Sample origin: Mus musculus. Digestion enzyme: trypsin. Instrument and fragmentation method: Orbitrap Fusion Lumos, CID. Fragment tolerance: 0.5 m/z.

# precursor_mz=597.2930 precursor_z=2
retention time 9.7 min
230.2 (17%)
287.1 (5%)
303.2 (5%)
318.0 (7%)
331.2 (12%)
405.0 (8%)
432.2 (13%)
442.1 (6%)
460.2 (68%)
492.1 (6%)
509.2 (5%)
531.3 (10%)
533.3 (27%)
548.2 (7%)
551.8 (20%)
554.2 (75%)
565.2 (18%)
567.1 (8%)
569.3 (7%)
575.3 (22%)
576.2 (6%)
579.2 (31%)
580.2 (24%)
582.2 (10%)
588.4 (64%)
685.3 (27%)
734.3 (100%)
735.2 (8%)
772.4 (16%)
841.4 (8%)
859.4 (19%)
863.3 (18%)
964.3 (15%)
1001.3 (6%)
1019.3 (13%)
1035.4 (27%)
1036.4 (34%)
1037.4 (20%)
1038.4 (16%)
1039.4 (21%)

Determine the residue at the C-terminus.
Arginine, written R.

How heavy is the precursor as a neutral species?
Result 1192.571 Da; calc: (m/z − 1.00728) × 2.

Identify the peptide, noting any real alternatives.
{"[+229.1629]-TEPQSSC[+57.0215]R": "near certain, 99%"}

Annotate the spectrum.
y(6) at 734.3 | b(2) at 460.2 | precursor-H2O++ at 588.4 | b(4) at 685.3 | b(6) at 859.4 | y(7) at 863.3 | b(5) at 772.4 | a(2) at 432.2 | b(7) at 1019.3 | b(1) at 331.2 | y(6) isotope at 735.2 | y(3)-NH3 at 405.0 | b(6)-H2O at 841.4 | y(2)-NH3 at 318.0 | y(4)-NH3 at 492.1 | b(2)-H2O at 442.1 | b(7)-H2O at 1001.3 | y(4) at 509.2 | a(1) at 303.2

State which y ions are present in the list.
y4, y6 and y7.

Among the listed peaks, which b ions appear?
b1, b2, b4, b5, b6 and b7.

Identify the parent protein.
Putative E3 ubiquitin-protein ligase UBR7 (Ubr7, Q8BU04), residues 280 to 287.

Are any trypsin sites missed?
Count: 0.